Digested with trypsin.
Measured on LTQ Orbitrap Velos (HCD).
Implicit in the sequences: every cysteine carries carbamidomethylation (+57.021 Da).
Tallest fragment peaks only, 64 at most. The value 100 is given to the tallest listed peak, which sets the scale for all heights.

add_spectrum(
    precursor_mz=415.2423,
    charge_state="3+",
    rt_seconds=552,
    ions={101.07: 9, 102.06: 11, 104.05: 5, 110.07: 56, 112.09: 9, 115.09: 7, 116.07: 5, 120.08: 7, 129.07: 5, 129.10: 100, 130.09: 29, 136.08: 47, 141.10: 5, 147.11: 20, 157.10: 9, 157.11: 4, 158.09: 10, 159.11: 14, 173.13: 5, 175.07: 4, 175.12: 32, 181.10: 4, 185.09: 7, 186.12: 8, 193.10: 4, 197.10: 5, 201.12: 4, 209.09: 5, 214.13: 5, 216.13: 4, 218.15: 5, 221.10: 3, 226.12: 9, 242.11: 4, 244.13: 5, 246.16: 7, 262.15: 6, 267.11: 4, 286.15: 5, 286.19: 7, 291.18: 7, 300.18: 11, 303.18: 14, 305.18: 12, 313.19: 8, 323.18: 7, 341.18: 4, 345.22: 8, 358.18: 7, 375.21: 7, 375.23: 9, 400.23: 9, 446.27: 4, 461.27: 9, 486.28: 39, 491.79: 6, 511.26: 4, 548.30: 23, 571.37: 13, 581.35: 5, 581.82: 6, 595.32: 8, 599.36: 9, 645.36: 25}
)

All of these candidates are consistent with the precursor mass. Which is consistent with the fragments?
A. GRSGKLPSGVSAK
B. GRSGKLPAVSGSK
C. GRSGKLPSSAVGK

A - GRSGKLPSGVSAK. A count of matched b and y ions gives 12 for A, 9 for B and 10 for C.

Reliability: 99%
Peak labels: 112.09 is immonium R-NH3 | 129.10 is y1-H2O | 130.09 is y1-NH3 | 147.11 is y1 | 197.10 is b2-NH3 | 201.12 is y2-NH3 | 214.13 is b2 | 218.15 is y2 | 226.12 is int(SGV-H2O) | 242.11 is int(PSG) | 244.13 is int(SGV) | 291.18 is b6-H2O(2+) | 300.18 is b6(2+) | 305.18 is y3 | 323.18 is y7(2+) | 341.18 is int(PSGV) | 358.18 is b4 | 461.27 is y5 | 486.28 is b5 | 548.30 is y6 | 571.37 is a6 | 581.35 is b6-H2O | 599.36 is b6 | 645.36 is y7